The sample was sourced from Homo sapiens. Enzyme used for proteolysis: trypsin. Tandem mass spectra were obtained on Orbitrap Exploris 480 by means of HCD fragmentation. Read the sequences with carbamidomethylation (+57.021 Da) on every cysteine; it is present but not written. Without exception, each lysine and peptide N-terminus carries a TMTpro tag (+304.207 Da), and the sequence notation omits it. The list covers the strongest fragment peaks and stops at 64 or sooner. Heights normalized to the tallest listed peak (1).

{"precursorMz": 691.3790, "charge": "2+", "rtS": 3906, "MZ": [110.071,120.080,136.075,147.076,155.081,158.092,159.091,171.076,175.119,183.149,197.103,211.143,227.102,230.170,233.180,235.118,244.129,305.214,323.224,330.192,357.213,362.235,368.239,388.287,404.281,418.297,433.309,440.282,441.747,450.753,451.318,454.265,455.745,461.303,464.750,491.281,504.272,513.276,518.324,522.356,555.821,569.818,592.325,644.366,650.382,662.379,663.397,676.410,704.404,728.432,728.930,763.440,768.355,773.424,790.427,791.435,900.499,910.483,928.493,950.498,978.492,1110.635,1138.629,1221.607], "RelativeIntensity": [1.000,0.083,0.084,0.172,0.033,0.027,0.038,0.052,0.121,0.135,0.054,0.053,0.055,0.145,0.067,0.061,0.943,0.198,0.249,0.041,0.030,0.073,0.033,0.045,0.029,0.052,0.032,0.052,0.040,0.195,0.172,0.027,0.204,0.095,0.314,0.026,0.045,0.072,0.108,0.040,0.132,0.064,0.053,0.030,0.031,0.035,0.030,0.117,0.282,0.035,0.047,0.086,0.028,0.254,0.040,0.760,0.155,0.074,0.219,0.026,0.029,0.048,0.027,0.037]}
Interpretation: GVGWSHPLPQ (confidence 99%)
PTMs: only the fixed ones | Error: -2.9 ppm | Protein match: C4b-binding protein alpha chain (C4BPA, P04003) | Protein positions: 160-169 | Species: Homo sapiens | Observed mass: 1380.743 Da | Order taken from the database: none
Explained peaks:
- Imm-H, 110.071
- y1, 147.076
- Imm-W, 159.091
- internal-PL-CO, 183.149
- internal-PL, 211.143
- y2-NH3, 227.102
- internal-HP, 235.118
- y2, 244.129
- whole tag, 305.214
- y3, 357.213
- b1, 362.235
- a2, 433.309
- y4, 454.265
- b6-H2O(2+), 455.745
- b2, 461.303
- b6(2+), 464.750
- b7-H2O(2+), 504.272
- b7(2+), 513.276
- b3, 518.324
- b8(2+), 569.818
- a4, 676.410
- b4, 704.404
- a5, 763.440
- b5-H2O, 773.424
- b5, 791.435
- a6, 900.499
- b6-H2O, 910.483
- b6, 928.493
- a8, 1110.635
- b8, 1138.629